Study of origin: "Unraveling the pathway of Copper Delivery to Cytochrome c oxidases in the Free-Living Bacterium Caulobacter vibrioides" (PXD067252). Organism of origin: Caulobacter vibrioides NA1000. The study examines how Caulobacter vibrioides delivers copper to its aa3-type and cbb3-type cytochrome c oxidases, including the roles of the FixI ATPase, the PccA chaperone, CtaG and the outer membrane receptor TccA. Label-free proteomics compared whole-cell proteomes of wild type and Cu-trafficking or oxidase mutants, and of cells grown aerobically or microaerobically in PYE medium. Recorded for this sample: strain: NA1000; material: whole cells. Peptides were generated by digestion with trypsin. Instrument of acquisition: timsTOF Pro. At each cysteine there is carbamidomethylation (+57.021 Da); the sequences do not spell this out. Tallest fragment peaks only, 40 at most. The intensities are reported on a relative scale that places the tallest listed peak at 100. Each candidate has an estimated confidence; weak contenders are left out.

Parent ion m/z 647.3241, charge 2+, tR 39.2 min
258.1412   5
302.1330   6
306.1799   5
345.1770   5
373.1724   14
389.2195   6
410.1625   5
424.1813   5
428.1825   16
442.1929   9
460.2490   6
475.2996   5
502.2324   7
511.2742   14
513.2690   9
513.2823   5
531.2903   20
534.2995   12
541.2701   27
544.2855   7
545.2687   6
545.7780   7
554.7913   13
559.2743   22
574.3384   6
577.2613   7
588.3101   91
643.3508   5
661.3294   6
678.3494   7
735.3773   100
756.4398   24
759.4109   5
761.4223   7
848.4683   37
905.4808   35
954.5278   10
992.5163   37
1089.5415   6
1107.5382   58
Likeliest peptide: SVDSGLFGAAVDR
Chance of being right: 99%
Alternative assignments: nothing close
Modifications: none
Elemental formula: C55H88N16O20
Calculated mass: 1292.6361 Da
Error: -1.9 ppm
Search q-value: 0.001
From protein: Ubiquinol oxidase subunit 2 (qoxA, A0A0H3C994)
Residues: 278-290
Organism: Caulobacter vibrioides
Precursor neutral mass: 1292.634 Da
Specificity: one end was not made by the enzyme
Peak assignments: 302.1330 (b3), 373.1724 (internal-DSGL), 389.2195 (y3), 428.1825 (b5-18), 460.2490 (y4), 513.2823 (y5-18), 531.2903 (y5), 541.2701 (b6-18), 545.2687 (y11-18^2), 559.2743 (b6), 588.3101 (y6), 735.3773 (y7), 848.4683 (y8), 905.4808 (y9), 992.5163 (y10), 1089.5415 (y11-18), 1107.5382 (y11)